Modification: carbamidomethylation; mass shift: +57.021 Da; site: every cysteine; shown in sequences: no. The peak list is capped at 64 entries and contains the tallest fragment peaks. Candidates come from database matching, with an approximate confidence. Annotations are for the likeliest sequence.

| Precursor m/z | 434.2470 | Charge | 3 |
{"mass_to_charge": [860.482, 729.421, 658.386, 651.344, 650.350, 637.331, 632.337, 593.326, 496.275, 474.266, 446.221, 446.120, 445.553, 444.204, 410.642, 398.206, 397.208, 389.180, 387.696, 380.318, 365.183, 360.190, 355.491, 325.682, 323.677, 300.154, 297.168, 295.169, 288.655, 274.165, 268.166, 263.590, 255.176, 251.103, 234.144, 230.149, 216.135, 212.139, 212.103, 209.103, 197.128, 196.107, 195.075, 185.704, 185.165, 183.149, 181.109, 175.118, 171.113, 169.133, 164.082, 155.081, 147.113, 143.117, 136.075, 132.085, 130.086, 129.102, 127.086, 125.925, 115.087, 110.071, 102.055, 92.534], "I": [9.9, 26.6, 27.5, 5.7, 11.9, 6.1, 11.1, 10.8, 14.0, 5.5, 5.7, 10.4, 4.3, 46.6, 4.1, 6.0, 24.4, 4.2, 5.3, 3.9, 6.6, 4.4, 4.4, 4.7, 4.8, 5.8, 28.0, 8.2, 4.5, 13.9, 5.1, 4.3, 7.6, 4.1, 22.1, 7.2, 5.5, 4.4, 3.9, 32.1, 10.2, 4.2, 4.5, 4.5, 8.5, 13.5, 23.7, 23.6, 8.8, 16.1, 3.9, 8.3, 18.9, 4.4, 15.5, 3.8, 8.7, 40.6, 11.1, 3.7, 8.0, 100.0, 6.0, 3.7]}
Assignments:
147.113  y1
234.144  y2
397.208  y3
496.275  y4
593.326  y5
297.168  y5^2
650.350  y6
325.682  y6^2
860.482  y8
212.103  b2
129.102  y1-H2O
130.086  y1-NH3
216.135  y2-H2O
288.655  y5-NH3^2
632.337  y6-H2O
195.075  b2-NH3
268.166  int. PIG
360.190  int. PVY
136.075  imm. Y
Proposed peptide: NPTKPIGPVYSK
Estimated probability: 0.99
Explained intensity: 32%; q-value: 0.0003; Neutral mass: 1299.719 Da; Order taken from the database: N1-P2, T3-K4, P5-I6

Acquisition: enzyme=trypsin. Precursors were fragmented using HCD; instrument: Q Exactive.